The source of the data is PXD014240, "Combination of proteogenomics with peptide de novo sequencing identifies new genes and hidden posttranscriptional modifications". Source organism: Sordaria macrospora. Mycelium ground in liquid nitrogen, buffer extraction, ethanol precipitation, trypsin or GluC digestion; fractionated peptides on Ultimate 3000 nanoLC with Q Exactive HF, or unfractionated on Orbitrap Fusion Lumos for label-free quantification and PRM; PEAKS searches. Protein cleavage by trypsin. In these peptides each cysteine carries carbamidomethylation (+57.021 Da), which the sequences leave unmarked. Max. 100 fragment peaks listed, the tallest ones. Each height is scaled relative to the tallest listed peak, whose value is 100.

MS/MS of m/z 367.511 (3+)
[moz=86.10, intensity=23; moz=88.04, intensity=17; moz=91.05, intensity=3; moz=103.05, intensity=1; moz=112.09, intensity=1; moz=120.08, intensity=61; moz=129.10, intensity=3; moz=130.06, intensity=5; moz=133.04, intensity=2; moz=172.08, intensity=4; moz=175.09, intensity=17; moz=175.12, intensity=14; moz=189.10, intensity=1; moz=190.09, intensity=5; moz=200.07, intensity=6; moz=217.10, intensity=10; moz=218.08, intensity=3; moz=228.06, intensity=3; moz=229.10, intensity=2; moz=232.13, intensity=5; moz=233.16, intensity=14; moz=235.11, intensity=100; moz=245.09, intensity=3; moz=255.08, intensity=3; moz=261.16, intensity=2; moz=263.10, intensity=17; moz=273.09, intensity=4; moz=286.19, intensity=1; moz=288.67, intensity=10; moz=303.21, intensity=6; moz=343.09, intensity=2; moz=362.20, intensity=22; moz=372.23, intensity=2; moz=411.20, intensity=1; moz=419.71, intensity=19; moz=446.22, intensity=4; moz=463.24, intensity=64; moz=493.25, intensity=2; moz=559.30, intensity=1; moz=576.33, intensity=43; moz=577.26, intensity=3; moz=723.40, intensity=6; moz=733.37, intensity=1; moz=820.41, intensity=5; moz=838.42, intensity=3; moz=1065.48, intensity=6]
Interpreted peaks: 235.11 a2+ | 463.24 y3+ | 120.08 imm F | 576.33 y4+ | 86.10 imm L/I | 362.20 y5++ | 419.71 y6++ | 263.10 b2+ | 88.04 a1+ | 175.12 y1+ | 233.16 FI-CO internal | 288.67 y4++ | 303.21 y2+ | 723.40 y5+ | 232.13 y3++ | 820.41 y6-H2O+ | 446.22 y3-NH3+ | 838.42 y6+ | 245.09 b2-H2O+ | 133.04 imm C(cam) | 261.16 FI internal | 493.25 y7++ | 286.19 y2-NH3+ | 411.20 y6-NH3++ | 559.30 y4-NH3+ | 112.09 imm R-NH3
Best hit: DFDFICKR
Probability: 99%
Other contenders: -
Modified residues: only the fixed ones
Calculated mass: 1099.5121 Da
Bonds covered: 7 of 7
Protein: ATP citrate synthase (acl1, A0A8S8ZNB4)
Location: 74-81
Taxon: Sordaria macrospora